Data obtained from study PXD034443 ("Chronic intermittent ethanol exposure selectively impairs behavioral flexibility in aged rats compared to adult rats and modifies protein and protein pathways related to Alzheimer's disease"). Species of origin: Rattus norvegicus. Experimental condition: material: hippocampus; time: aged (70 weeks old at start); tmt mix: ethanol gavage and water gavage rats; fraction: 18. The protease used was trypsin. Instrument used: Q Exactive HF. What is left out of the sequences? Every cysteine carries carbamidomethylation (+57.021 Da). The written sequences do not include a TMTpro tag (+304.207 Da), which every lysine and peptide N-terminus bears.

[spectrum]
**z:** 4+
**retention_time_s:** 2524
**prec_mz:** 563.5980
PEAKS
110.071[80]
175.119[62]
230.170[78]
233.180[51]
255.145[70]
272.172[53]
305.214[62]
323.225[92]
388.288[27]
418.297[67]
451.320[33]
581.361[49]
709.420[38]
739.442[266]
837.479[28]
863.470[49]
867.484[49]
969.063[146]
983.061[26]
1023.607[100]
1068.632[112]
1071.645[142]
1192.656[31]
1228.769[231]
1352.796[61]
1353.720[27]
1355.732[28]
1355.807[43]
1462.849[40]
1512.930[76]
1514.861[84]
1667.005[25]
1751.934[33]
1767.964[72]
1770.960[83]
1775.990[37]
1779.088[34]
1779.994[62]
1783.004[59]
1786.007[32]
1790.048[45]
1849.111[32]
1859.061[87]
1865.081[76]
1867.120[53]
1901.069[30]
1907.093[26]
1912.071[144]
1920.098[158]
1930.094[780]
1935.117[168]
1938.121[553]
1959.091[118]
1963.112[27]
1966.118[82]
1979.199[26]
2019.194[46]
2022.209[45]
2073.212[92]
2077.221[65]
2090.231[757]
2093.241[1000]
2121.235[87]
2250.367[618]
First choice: KGNDGKPGLSLPR (90%)
Modifications: only the fixed ones
Molecular formula: C81[13C]21H174N22[15N]6O27
Calculated monoisotopic mass: 2250.3630 Da
Precursor mass error: -0.0 ppm
Bonds covered: 7 of 12
Taxon: Rattus norvegicus
Order taken from the database: G2-D4, G5-K6, P7-G8, L9-S10
Annotation:
ion	m/z
y7	739.442
y9	1228.769
b4	1023.607
y12	1514.861
b6	1512.930
y2-NH3	255.145
y1	175.119
whole tag	305.214
b10	1867.120
y2	272.172
b10-H2O	1849.111
b8	1667.005